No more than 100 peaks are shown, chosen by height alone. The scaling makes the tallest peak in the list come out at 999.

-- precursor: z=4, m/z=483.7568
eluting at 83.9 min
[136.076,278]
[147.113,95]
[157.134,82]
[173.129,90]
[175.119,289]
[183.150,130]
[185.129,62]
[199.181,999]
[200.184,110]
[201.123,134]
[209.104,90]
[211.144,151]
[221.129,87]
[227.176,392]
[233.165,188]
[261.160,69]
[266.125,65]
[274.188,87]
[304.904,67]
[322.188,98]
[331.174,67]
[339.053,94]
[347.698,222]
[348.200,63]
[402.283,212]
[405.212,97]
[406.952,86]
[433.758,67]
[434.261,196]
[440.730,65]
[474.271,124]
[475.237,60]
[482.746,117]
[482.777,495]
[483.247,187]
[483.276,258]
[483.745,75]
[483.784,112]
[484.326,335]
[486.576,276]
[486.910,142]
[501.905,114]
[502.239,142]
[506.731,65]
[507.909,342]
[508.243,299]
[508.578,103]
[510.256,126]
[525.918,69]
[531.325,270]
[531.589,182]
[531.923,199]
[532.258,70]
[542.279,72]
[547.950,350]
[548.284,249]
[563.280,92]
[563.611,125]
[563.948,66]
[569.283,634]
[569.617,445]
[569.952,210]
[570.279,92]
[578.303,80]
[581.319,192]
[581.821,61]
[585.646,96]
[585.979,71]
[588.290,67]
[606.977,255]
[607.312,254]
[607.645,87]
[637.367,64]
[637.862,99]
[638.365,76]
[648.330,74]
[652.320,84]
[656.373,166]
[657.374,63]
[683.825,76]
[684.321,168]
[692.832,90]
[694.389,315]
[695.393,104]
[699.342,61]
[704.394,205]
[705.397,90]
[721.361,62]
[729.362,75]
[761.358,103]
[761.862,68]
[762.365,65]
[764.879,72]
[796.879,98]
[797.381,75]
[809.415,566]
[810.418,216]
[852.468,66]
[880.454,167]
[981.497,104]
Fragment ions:
175.119: y1+ +R
274.188: y2+ +V
402.283: y3+ +K
531.325: y4+ +E
694.389: y5+ +Y
347.698: y5++
809.415: y6+ +D
405.212: y6++
880.454: y7+ +A
440.730: y7++
981.497: y8+ +T
692.832: y11++ +QQM(ox)
761.358: y12++ +H
507.909: y12+++
796.879: y13++ +A
531.589: y13+++
569.283: y14+++ +L
606.977: y15+++ +L
227.176: b2+ +LL
683.825: y11-H2O++
684.321: y11-NH3++
729.362: y12-CH4SO++
764.879: y13-CH4SO++
199.181: a2+
157.134: int(LA-CO)
185.129: int(LA)
209.104: int(AH)
266.125: int(HQ)
322.188: int(LAH)
136.076: imm Y
200.184: a2+ isotope
348.200: y5++ isotope
508.243: y12+++ isotope
508.578: y12+++ 2nd isotope
531.923: y13+++ isotope
532.258: y13+++ 2nd isotope
569.617: y14+++ isotope
569.952: y14+++ 2nd isotope
607.312: y15+++ isotope
607.645: y15+++ 2nd isotope
695.393: y5+ isotope
761.862: y12++ isotope
762.365: y12++ 2nd isotope
797.381: y13++ isotope
810.418: y6+ isotope
ID: LLLAHQQM(ox)TADYEKVR - very strong
PTMs: oxidation on M8 | Chemical formula: C84H138N24O26S | Calculated monoisotopic mass: 1930.9935 Da | Precursor mass error: +2.4 ppm | Share of listed intensity explained: 56% | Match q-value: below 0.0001 | Order not shown by the fragments: Q6-M8

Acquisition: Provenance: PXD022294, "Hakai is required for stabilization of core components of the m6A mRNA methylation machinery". Taxon: Drosophila melanogaster. The sample: strain: S2R+; material: cells; genotype: control knockdown (lacZ dsRNA). Digestion was done with trypsin. Setup: Q Exactive Plus, HCD.